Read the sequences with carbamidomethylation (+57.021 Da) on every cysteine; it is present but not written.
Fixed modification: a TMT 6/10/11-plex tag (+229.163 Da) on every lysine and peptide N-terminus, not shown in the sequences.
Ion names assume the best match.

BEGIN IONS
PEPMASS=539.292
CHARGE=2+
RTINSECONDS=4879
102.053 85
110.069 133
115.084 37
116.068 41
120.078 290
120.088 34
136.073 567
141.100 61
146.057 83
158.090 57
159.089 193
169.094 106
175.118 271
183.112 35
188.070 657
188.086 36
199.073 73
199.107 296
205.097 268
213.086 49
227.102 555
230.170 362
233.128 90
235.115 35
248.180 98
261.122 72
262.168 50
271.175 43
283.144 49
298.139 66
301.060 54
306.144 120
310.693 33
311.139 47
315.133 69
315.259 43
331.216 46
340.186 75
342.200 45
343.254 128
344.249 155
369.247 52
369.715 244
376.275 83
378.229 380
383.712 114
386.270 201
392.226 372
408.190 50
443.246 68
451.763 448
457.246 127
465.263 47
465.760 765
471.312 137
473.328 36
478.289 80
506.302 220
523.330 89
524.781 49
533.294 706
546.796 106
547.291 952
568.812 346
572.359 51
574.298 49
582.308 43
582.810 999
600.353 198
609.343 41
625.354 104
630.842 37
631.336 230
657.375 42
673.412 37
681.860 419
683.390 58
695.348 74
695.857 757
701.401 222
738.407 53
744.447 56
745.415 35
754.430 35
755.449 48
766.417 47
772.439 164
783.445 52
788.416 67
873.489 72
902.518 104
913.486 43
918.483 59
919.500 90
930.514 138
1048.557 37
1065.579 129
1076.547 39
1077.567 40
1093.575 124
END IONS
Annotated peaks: imm. W at 159.089; y1+ at 205.097; cleaved tag at 230.170; y2+ at 306.144; a1+ at 315.259; b1+ at 343.254; b2+ at 471.312; a3+ at 572.359; b3+ at 600.353; b4-H2O+ at 683.390; b4+ at 701.401; a5+ at 744.447; b5-H2O+ at 754.430; b5+ at 772.439; b6+ at 873.489
Leading candidate: LQETATW (70%) / another sequence or form (30%)
Observed mass: 1076.569 Da

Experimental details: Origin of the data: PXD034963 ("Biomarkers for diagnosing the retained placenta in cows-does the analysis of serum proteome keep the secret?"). Organism(s): Bos taurus. Enzyme used for proteolysis: trypsin. Data acquired on Q Exactive.